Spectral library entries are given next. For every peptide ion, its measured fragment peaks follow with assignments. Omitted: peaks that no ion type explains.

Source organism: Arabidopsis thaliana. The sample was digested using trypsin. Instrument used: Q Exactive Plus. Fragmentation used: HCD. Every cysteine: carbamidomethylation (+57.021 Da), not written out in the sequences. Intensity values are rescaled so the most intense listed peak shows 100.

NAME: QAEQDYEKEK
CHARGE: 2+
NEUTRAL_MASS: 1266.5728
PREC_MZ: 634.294
#m/z (Th)	abundance	annotation
101.0713	26	a1
102.0553	42	imm E
129.1021	100	y1-H2O
130.0867	19	y1-NH3
136.0755	31	imm Y
147.1127	39	y1
172.1076	37	a2
182.0920	26	b2-H2O
183.0760	41	b2-NH3
200.1025	15	b2
244.0934	9	int. QD
258.1442	36	y2-H2O
276.1552	40	y2
311.1339	12	b3-H2O
312.1196	18	b3-NH3
329.1432	10	b3
404.2494	41	y3
461.2169	10	y7-H2O++
461.7123	15	y7-NH3++
525.7417	13	y8-H2O++
533.2911	22	y4
550.2520	10	int. YEKE
554.2199	34	b5-H2O
555.2101	19	b5-NH3
625.2878	36	p-H2O++
696.3569	24	y5
811.3778	32	y6
846.3141	12	b7-H2O
922.4139	18	y7-NH3
P(correct): 99%

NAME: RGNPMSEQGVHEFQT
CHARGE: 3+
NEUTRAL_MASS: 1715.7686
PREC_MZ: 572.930
#m/z (Th)	abundance	annotation
101.0715	11	imm Q
102.0555	19	y1-H2O
110.0717	54	imm H
120.0659	26	y1
120.0808	17	imm F
213.1168	6	b4++
230.1136	6	y2-H2O
294.1551	6	int. GVH
300.1769	7	a3
328.1725	100	b3
423.2012	8	int. GVHE
425.2256	5	b4
528.2731	11	a5
556.2679	13	b5
597.2774	16	b11++
615.3030	5	a6
625.2874	6	b6-H2O
643.3002	9	b6
661.7975	14	b12++
744.3489	6	a7
772.3439	10	b7
957.4199	9	b9
1028.4962	11	a10
1056.4874	22	b10
P(correct): 99%